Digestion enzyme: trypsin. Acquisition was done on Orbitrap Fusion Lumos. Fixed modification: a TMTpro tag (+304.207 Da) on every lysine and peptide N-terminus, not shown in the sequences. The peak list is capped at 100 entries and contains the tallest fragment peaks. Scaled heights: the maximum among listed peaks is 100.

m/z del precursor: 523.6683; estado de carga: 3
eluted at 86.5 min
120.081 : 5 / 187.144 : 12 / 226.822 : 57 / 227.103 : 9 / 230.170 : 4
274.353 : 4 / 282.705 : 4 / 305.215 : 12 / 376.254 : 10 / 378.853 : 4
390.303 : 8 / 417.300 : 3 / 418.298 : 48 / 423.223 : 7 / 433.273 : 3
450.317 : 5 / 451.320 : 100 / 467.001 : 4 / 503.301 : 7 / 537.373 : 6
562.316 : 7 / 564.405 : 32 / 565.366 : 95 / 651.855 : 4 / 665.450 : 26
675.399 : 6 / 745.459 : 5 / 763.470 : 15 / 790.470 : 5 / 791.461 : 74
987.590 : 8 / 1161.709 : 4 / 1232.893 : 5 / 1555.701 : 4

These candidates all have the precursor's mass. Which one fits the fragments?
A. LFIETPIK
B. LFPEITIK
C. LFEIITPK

Answer: B

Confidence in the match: secure
Fragment assignments:
120.081,imm F
227.103,internal-PE
282.705,y2++
305.215,intact tag
390.303,a1
418.298,b1
451.320,y1
537.373,a2
564.405,y2
565.366,b2
665.450,y3
763.470,a4
791.461,b4
987.590,b6-H2O